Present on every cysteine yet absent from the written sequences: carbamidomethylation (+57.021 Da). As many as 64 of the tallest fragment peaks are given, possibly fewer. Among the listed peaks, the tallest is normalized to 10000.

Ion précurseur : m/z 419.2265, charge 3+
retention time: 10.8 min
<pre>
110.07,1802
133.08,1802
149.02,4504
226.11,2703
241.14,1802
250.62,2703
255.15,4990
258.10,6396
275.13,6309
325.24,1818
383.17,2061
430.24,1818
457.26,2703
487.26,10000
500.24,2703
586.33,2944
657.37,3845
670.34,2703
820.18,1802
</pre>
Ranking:
* HHPQVAVGASPR - secure
Mass error: -0.4 ppm | Measured neutral mass: 1254.658 Da | Residues whose order the peaks leave open: P3-Q4, A9-R12
Ions assigned:
* 110.07 = immonium H
* 250.62 = b4++
* 255.15 = y2-NH3
* 275.13 = b2
* 430.24 = y4
* 487.26 = y5
* 500.24 = b4
* 586.33 = y6
* 657.37 = y7
* 670.34 = b6

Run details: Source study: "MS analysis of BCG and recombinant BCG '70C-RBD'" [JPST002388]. Experimental condition: organism: Mycobacterium bovis BCG; medium: Sauton medium; extract: SDS-PAGE gel band, in-gel trypsin digest. The proteins had been digested by trypsin. Mass spectrometer used: TripleTOF 5600.